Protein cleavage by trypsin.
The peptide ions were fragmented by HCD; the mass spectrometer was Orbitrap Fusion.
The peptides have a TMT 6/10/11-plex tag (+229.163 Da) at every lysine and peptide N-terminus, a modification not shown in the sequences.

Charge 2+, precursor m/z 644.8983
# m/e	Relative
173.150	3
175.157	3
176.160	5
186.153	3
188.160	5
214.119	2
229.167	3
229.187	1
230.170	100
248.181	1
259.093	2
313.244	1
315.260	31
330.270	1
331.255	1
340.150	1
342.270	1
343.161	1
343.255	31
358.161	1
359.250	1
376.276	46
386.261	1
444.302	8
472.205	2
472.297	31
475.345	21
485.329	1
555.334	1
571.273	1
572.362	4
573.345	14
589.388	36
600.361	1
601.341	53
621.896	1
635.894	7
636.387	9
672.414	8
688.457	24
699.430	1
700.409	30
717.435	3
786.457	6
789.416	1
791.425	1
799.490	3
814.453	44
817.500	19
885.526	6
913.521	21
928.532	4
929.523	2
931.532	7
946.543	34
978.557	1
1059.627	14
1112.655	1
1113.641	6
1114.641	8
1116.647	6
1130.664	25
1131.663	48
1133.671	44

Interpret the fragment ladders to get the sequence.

Charge 2+ and m/z 644.8983 put the neutral mass of the precursor at 1287.782 Da.

y series (read from the C-terminus; start 19.018, water plus a proton):
y1 376.276: +357.258 = K(+229.16)
y2 475.345: +99.069 = V
y3 589.388: +114.043 = N
y4 688.457: +99.069 = V
y5 817.500: +129.043 = E
y6 946.543: +129.043 = E
Last y -> MH+ (whole peptide): 342.25 = L/I with the terminal +229.16

b series, N-terminal residue first, counted from a proton (1.007):
b1 343.255: +342.248 = L/I with the terminal +229.16
b2 472.297: +129.042 = E
b3 601.341: +129.044 = E
b4 700.409: +99.068 = V
b5 814.453: +114.044 = N
b6 913.521: +99.068 = V
Interval from the last b ion to the full peptide (MH+ less H2O): 357.26 = K(+229.16)

The matched peptide reads IEEVNVK and has a calculated mass of 1287.780 Da. The ladders do not distinguish L from I.

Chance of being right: 99%
Interpreted peaks: 214.119 (internal VN); 230.170 (cleaved tag); 259.093 (internal EE); 315.260 (a1); 340.150 (internal EEV-H2O); 343.161 (internal EVN); 343.255 (b1); 358.161 (internal EEV); 359.250 (y1-NH3); 376.276 (y1); 444.302 (a2); 472.205 (internal EEVN); 472.297 (b2); 475.345 (y2); 572.362 (y3-NH3); 573.345 (a3); 589.388 (y3); 601.341 (b3); 635.894 (parent-H2O^2); 636.387 (parent-NH3^2); 672.414 (a4); 688.457 (y4); 700.409 (b4); 786.457 (a5); 799.490 (y5-H2O); 814.453 (b5); 817.500 (y5); 885.526 (a6); 913.521 (b6); 928.532 (y6-H2O); 929.523 (y6-NH3); 946.543 (y6)